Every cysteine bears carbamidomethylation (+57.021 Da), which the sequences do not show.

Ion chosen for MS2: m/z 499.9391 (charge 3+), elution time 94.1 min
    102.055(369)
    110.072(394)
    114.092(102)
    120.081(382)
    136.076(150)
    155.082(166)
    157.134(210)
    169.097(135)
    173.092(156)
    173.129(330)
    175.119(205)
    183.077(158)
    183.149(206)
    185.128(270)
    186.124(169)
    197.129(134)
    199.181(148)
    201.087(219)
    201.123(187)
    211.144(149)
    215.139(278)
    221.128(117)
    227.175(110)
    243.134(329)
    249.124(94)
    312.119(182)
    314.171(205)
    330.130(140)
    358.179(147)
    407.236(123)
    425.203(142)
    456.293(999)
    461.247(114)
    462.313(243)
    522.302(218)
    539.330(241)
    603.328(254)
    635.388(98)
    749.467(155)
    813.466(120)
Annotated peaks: 175.119: y1 | 456.293: y4 | 603.328: y5 | 813.466: y7 | 407.236: y7^2 | 201.087: b2 | 330.130: b3 | 539.330: y5-CH4SO | 749.467: y7-CH4SO | 183.077: b2-H2O | 312.119: b3-H2O | 425.203: b4-H2O | 102.055: a1 | 173.092: a2 | 314.171: int AEL | 358.179: int PLM[Oxidation]
Best match: EAELLEPLM[Oxidation]PAIR (99%)
Modifications: oxidation on M9
Monoisotopic mass: 1496.7909 Da
Intensity explained: 45%
Stretches of unproven order: E1-A2, L4-E6, P7-L8, P10-I12

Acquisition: Organism: Homo sapiens. Recorded for this sample: strain: SH-SY5Y; material: cells; genotype: tetracycline-inducible TrkA expression, induced; treatment: NGF, unstimulated control (SILAC mix); method: Q Exactive, triple SILAC labelling; extract: whole proteome, fractionated; silac time points: 0, 24, 48 h; fraction: F3. Proteolysis: trypsin. Which fragmentation method? HCD.